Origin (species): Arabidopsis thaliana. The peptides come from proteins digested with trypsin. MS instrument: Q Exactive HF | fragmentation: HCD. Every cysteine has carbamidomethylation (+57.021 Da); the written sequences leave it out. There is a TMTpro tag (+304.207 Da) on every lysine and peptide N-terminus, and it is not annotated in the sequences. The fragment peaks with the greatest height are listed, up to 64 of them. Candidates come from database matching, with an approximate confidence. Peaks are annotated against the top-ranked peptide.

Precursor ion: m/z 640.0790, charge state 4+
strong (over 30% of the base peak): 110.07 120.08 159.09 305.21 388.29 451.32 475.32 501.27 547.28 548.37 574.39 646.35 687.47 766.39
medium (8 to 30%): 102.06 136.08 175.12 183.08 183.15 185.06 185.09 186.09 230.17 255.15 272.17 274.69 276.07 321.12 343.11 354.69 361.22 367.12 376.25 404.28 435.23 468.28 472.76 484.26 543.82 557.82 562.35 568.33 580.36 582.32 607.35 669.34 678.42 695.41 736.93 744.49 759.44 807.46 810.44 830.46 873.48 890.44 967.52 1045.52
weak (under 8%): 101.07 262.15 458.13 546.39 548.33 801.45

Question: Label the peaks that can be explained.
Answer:
451.32  y1 +K
580.36  y2 +E
468.28  b1 +Y
678.42  b3 +PI
807.46  b4 +E
472.76  b5++ +H
501.27  b6++ +G
557.82  b7++ +I
607.35  b8++ +V
562.35  y2-H2O
102.06  E immonium
110.07  H immonium
136.08  Y immonium
159.09  W immonium
305.21  intact tag

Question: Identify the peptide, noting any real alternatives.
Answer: YPIEHGIVSNWDDM(ox)EK
Reliability: 99%
Probable co-eluting peptide: AVVIGQGDNLVGEVSR (3+), giving y1 175.12, y2 262.15, y3 361.22, b2 475.32, y5 547.28, b3 574.39, y6 646.35, b4 687.47, b5 744.49, y7 759.44, y8 873.48, y10 1045.52